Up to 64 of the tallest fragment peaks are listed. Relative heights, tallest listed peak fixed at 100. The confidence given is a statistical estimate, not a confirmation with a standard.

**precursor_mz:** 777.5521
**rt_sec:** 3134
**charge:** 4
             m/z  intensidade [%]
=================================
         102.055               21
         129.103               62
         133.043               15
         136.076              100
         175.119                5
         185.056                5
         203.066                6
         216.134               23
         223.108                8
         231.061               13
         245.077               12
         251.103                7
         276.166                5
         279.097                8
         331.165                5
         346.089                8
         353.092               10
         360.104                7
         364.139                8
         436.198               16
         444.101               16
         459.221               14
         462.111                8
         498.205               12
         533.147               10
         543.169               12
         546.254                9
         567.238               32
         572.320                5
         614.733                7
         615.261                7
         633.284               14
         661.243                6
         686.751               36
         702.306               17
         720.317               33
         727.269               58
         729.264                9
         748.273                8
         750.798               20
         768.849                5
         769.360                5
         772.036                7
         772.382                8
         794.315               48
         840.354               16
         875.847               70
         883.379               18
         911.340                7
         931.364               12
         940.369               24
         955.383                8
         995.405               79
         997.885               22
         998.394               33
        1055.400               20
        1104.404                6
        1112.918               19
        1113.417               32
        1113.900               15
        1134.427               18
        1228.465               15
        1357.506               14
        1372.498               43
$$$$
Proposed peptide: KSDQSSSYDDDEYSKPC(cam)C(cam)DLC(cam)MC(cam)TR
Posterior probability: 0.99
Elemental formula: C121H187N35O51S5
Calculated monoisotopic mass: 3106.1719 Da
Error: +2.4 ppm
Cleavages seen: 21 of 24
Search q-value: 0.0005
Neutral mass: 3106.179 Da
Specificity: one end was not made by the enzyme
Marked peaks: 136.076 [Imm-Y]; 875.847 [y13++]; 727.269 [y5]; 794.315 [y12++]; 1372.498 [y10]; 686.751 [y10++]; 998.394 [y15++ 13C]; 720.317 [b7]; 1113.417 [y17++ 13C]; 567.238 [y4]; 940.369 [y14++]; 216.134 [b2]; 997.885 [y15++]; 102.055 [Imm-E]; 750.798 [y11++]; 1055.400 [y16++]; 1112.918 [y17++]; 883.379 [b8]; 1134.427 [b19++]; 702.306 [b7-H2O]; 840.354 [y6]; 436.198 [y3]; 1228.465 [b11]; 133.043 [Imm-C(cam)]; 459.221 [b4]; 1357.506 [b12]; 633.284 [b6]; 231.061 [int DD]; 931.364 [y14-H2O++]; 245.077 [int DE]; 533.147 [int PC(cam)C(cam)D]; 546.254 [b5]; 346.089 [int DDD]; 223.108 [int SY-CO]; 279.097 [int YD]; 955.383 [y7]; 364.139 [y5++]; 251.103 [int SY]; 614.733 [b11++]; 360.104 [int DDE]; 203.066 [int SD]; 1104.404 [y17-NH3++]; 331.165 [b3]; 175.119 [y1]; 185.056 [int SD-H2O]; 276.166 [y2]

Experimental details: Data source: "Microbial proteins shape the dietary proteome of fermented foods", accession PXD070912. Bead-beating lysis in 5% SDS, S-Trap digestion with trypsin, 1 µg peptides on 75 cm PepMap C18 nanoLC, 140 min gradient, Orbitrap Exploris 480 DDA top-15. Recorded for this sample: material: tempeh; extract: SDS lysate, S-Trap tryptic peptides. Digestion: trypsin. Instrument: Orbitrap Exploris 480, HCD.